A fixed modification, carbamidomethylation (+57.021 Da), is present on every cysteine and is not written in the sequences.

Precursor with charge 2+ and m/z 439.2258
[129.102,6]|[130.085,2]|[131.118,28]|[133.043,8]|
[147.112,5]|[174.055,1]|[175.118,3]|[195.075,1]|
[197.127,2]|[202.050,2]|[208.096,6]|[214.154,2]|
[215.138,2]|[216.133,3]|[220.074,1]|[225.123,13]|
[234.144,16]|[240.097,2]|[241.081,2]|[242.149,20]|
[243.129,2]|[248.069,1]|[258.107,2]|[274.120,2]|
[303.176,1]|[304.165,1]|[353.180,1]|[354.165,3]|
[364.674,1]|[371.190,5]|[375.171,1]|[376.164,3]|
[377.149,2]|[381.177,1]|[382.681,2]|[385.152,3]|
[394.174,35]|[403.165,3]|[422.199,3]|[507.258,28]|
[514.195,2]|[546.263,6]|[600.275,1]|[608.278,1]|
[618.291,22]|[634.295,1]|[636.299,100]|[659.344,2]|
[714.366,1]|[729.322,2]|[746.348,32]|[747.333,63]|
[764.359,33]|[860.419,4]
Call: LQELCSK
Probability correct: 0.99
Could also be: n/a
Error: -0.5 ppm
Explained intensity: 84%
Bond coverage: 6 of 6
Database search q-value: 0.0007
Measured neutral mass: 876.437 Da
Residues whose order the peaks leave open: none
Peak labels: 147.112 = y1 | 234.144 = y2 | 394.174 = y3 | 507.258 = y4 | 636.299 = y5 | 764.359 = y6 | 382.681 = y6^2 | 242.149 = b2 | 371.190 = b3 | 129.102 = y1-H2O | 130.085 = y1-NH3 | 216.133 = y2-H2O | 376.164 = y3-H2O | 377.149 = y3-NH3 | 618.291 = y5-H2O | 746.348 = y6-H2O | 747.333 = y6-NH3 | 225.123 = b2-NH3 | 353.180 = b3-H2O | 354.165 = b3-NH3 | 214.154 = a2 | 220.074 = int CS-CO | 240.097 = int QE-H2O | 248.069 = int CS | 258.107 = int QE | 274.120 = int LC | 385.152 = int ELC-H2O | 403.165 = int ELC | 133.043 = immonium C(cam)

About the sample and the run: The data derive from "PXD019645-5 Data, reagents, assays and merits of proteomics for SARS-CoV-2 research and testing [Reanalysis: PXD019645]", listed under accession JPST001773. Proteins were digested with trypsin. Measurements were performed with Orbitrap Fusion Lumos as the instrument.